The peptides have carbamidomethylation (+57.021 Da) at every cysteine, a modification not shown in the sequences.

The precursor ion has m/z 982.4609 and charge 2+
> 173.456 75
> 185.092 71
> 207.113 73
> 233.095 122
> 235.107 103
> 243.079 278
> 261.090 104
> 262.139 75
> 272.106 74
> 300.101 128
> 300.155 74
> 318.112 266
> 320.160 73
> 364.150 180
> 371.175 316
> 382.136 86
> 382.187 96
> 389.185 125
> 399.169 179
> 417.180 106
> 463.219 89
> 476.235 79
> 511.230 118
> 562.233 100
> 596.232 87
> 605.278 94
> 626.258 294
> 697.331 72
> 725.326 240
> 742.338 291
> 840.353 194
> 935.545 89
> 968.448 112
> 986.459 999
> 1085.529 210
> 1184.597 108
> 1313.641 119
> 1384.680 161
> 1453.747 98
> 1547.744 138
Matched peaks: 262.139 y2, 476.235 y4, 605.278 y5, 742.338 y6, 986.459 y8, 1085.529 y9, 1184.597 y10, 1313.641 y11, 1384.680 y12, 1547.744 y13, 261.090 b2, 318.112 b3, 417.180 b4, 968.448 y8-H2O, 243.079 b2-H2O, 300.101 b3-H2O, 399.169 b4-H2O, 562.233 b5-H2O, 233.095 a2, 389.185 a4, 207.113 int. YA-CO, 235.107 int. YA, 300.155 int. AEV, 320.160 int. GVY, 364.150 int. YAE, 382.136 int. HED, 382.187 int. PFH, 463.219 int. VYAE, 511.230 int. PFHE, 626.258 int. PFHED, 725.326 int. PFHEDV
Interpretation: EMGVYAEVVPFHEDVDK (prob. 0.99)
Mods: none | Elemental formula: C88H130N20O29S | Calculated mass: 1962.9033 Da | Error: +2.0 ppm | Share of listed intensity explained: 83% | Backbone bonds with an ion: 12 of 16 | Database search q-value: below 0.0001 | Source protein: GMP synthase [glutamine-hydrolyzing] (guaA, Q8RDR4) | Protein positions: 25-41 | Species: Fusobacterium nucleatum | Residues whose order the peaks leave open: E1-M2, P10-F11, D14-V15, D16-K17

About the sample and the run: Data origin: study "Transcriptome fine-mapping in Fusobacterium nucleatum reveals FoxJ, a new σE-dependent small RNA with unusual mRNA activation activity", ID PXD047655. The sample analysed here came from Fusobacterium nucleatum subsp. nucleatum ATCC 23726. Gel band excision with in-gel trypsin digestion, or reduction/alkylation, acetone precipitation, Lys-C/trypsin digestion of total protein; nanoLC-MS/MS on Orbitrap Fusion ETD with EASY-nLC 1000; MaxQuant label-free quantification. Experimental condition: strain: ATCC 23726; material: cells; genome: NZ_CP028109.1. The protein sample was treated with trypsin for digestion. Fragmentation was carried out by HCD, with Orbitrap Fusion as the instrument.